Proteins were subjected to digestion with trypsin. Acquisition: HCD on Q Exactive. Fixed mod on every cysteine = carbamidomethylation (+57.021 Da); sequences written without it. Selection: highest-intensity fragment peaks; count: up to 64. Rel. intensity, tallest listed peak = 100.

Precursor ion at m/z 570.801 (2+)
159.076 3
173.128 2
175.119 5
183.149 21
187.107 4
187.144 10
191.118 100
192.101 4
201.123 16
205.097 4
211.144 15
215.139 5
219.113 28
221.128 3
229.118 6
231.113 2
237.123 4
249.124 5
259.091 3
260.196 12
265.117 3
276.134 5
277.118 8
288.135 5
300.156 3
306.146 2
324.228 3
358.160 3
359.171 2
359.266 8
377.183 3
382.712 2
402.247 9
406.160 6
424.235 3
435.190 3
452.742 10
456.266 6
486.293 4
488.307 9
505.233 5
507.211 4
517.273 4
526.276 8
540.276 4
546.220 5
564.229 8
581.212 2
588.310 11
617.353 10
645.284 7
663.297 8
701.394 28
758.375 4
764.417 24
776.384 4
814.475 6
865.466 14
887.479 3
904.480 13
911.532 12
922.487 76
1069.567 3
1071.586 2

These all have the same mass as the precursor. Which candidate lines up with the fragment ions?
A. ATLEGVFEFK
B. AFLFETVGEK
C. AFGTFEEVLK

C
Per candidate, the matched b and y ions number 1 for A, 3 for B and 12 for C.

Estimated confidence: firm, 99%
Annotation: y2 = 260.196; y3 = 359.266; y4 = 488.307; y5 = 617.353; y6 = 764.417; y6++ = 382.712; y7 = 865.466; y8 = 922.487; y9 = 1069.567; b2 = 219.113; b3 = 276.134; b4 = 377.183; y7-H2O++ = 424.235; y8-H2O = 904.480; y8-H2O++ = 452.742; y9-H2O++ = 526.276; b4-H2O = 359.171; a2 = 191.118; int. GT = 159.076; int. EV-CO = 201.123; int. FG = 205.097; int. TF-CO = 221.128; int. EV = 229.118; int. TF-H2O = 231.113; int. TF = 249.124; int. EE = 259.091; int. FE = 277.118; int. FGT-H2O = 288.135; int. FGT = 306.146; int. EEV = 358.160; int. FEE = 406.160; int. GTFE = 435.190; int. FEEV = 505.233; int. TFEE = 507.211